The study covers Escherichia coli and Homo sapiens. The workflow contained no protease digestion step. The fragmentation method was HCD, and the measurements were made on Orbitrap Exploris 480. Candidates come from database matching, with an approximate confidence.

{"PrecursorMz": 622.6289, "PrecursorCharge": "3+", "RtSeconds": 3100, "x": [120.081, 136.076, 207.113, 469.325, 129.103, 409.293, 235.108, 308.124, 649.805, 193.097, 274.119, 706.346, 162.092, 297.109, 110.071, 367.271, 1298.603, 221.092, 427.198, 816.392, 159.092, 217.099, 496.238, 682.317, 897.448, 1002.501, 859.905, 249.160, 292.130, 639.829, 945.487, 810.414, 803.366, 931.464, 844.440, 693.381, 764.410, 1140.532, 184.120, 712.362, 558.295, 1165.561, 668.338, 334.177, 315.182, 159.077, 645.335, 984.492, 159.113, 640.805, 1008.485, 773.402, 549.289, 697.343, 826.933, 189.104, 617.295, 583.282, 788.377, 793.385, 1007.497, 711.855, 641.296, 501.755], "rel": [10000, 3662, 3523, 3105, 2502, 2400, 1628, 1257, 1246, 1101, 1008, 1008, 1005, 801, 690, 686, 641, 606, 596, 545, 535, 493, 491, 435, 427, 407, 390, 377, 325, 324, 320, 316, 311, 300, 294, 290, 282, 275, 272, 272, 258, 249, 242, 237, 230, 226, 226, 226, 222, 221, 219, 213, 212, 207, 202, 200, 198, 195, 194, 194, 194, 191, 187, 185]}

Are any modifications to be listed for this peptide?
No modifications to list.

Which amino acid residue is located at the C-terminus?
Residue: aspartate (D).

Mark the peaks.
- y2 +YD, 297.109
- y4 +KA, 496.238
- y5 +W, 682.317
- y6 +K, 810.414
- y7 +S, 897.448
- y9 +DQ, 1140.532
- y11 +GT, 1298.603
- y11++, 649.805
- y12++ +L, 706.346
- y14++ +GY, 816.392
- y15++ +S, 859.905
- b2 +FS, 235.108
- b3 +G, 292.130
- y6-NH3, 793.385
- y8-H2O, 1007.497
- y8-NH3, 1008.485
- y11-H2O++, 640.805
- y11-NH3++, 641.296
- y12-H2O++, 697.343
- b2-H2O, 217.099
- b3-H2O, 274.119
- a2, 207.113
- internal GT, 159.077
- internal GY-CO, 193.097
- internal GY, 221.092
- internal SGY, 308.124
- internal KW, 315.182
- internal GYL, 334.177
- immonium F, 120.081
- immonium Y, 136.076
- immonium W, 159.092

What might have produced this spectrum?
FSGYLGTDQSKWKAYD (high)

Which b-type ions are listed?
b2 and b3.

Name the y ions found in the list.
y2, y4, y5, y6, y7, y9, y11, y12, y14 and y15.

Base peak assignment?
What appears at m/z 120.081 is immonium F, namely the immonium ion of phenylalanine.

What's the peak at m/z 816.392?
The peak at m/z 816.392 belongs to y14++, i.e. the last 14 residues (GYLGTDQSKWKAYD), charge 2+.